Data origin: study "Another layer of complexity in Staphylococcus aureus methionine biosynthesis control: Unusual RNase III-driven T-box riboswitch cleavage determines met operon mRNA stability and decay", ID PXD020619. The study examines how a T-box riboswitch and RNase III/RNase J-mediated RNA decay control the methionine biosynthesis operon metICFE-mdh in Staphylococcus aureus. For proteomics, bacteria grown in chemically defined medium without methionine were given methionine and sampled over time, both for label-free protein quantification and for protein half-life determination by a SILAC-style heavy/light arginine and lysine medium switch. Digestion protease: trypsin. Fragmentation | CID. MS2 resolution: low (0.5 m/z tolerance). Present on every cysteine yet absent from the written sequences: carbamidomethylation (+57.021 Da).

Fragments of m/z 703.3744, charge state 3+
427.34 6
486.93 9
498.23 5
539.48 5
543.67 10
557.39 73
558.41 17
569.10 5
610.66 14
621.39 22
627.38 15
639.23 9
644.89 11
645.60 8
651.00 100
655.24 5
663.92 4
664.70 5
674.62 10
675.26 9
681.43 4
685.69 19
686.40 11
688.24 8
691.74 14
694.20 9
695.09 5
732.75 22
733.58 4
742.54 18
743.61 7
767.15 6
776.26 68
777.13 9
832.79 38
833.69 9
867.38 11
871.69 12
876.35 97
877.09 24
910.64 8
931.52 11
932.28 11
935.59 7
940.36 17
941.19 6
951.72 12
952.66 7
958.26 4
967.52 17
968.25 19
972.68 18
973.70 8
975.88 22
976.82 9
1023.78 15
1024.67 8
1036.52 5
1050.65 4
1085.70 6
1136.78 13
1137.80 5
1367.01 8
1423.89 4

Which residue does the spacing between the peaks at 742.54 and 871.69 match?
A difference of 129.15 is observed; it matches glutamate (E), residue mass 129.04.

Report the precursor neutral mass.
Applying (m/z − 1.00728) × 3 yields 2107.101 Da.

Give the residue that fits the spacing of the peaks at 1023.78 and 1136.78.
The peaks are 113.00 apart, matching leucine or isoleucine (L/I) with residue mass 113.08.

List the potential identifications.
SAAQSLSHQILTEGKPAVDR, probability 99%

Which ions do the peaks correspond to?
| m/z | ion |
|---|---|
| 557.39 | y_5 |
| 685.69 | y_6 |
| 742.54 | y_7 |
| 871.69 | y_8 |
| 972.68 | y_9 |
| 486.93 | y_9++ |
| 1085.70 | y_10 |
| 543.67 | y_10++ |
| 663.92 | y_12++ |
| 732.75 | y_13++ |
| 776.26 | y_14++ |
| 832.79 | y_15++ |
| 876.35 | y_16++ |
| 940.36 | y_17++ |
| 975.88 | y_18++ |
| 651.00 | y_18+++ |
| 674.62 | y_19+++ |
| 1023.78 | b_10 |
| 1136.78 | b_11 |
| 569.10 | b_11++ |
| 1423.89 | b_14 |
| 539.48 | y_5-H2O |
| 767.15 | y_14-H2O++ |
| 427.34 | b_5-H2O |
| 610.66 | b_12-H2O++ |
| 627.38 | b_7-H2O or y_17+++ |
| 645.60 | b_7 or b_19+++ |
| 743.61 | y_7 isotope |
| 973.70 | y_9 isotope |
| 1024.67 | b_10 isotope |
| 1137.80 | b_11 isotope |

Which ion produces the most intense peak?
Peak at m/z 651.00, assigned y_18+++: the last 18 residues (AQSLSHQILTEGKPAVDR), charge 3+.

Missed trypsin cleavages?
No missed cleavages.

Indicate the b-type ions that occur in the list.
b10, b11 and b14.

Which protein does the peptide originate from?
Oligopeptidase F (NWMN_0870, A0A0H3KBV6), residues 532 to 551.